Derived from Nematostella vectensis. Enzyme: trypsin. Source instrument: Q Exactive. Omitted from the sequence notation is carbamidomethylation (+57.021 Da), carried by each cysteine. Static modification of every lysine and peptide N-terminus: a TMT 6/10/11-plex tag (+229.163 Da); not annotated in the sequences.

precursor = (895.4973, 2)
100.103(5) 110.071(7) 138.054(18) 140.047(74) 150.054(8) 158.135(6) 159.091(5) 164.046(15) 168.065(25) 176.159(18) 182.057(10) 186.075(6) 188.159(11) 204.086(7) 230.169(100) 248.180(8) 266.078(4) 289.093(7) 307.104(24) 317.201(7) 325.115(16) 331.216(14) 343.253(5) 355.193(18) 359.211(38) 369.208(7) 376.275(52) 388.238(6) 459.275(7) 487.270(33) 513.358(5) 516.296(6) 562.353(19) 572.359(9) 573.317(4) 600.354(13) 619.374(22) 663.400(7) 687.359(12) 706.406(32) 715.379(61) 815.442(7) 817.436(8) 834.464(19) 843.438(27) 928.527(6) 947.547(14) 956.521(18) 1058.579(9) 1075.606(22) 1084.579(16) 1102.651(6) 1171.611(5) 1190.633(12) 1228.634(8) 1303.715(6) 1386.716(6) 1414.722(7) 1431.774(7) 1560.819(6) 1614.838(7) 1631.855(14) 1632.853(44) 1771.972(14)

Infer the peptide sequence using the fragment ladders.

Precursor m/z 895.4973, charge 2+, neutral mass 1788.980 Da.

y series read C-terminus first; origin at water plus a proton (19.018):
y1 376.275: +357.257 = K(+229.16)
y2 562.353: +186.078 = W
y3 619.374: +57.021 = G
y4 706.406: +87.032 = S
y5 834.464: +128.058 = Q
y6 947.547: +113.083 = L/I
y7 1075.606: +128.059 = Q
y8 1190.633: +115.027 = D
y9 1303.715: +113.082 = L/I
y10 1431.774: +128.059 = Q
What is left from the last y ion to MH+: 358.21 = E with the terminal +229.16

b ions in order from the N-terminus, measured from a proton (1.007):
b1 359.211: +358.204 = E with the terminal +229.16
b2 487.270: +128.059 = Q
b3 600.354: +113.084 = L/I
b4 715.379: +115.025 = D
b5 843.438: +128.059 = Q
b6 956.521: +113.083 = L/I
b7 1084.579: +128.058 = Q
b8 1171.611: +87.032 = S
b9 1228.634: +57.023 = G
b10 1414.722: +186.088 = W
Gap between the last b ion and the whole peptide (MH+, less water): 357.25 = K(+229.16)

The peptide matched here is EQLDQLQSGWK; its mass is calculated as 1788.978 Da. The mass differences alone cannot distinguish L from I.

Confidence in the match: confident
Peak annotations: y1 (376.275), y2 (562.353), y3 (619.374), y4 (706.406), y5 (834.464), y6 (947.547), y7 (1075.606), y8 (1190.633), y9 (1303.715), y10 (1431.774), b1 (359.211), b2 (487.270), b3 (600.354), b4 (715.379), b5 (843.438), b6 (956.521), b7 (1084.579), b8 (1171.611), b9 (1228.634), b10 (1414.722), y5-NH3 (817.436), y7-NH3 (1058.579), a1 (331.216), a2 (459.275), a3 (572.359), a5 (815.442), a6 (928.527), a10 (1386.716), W immonium (159.091), cleaved tag (230.169)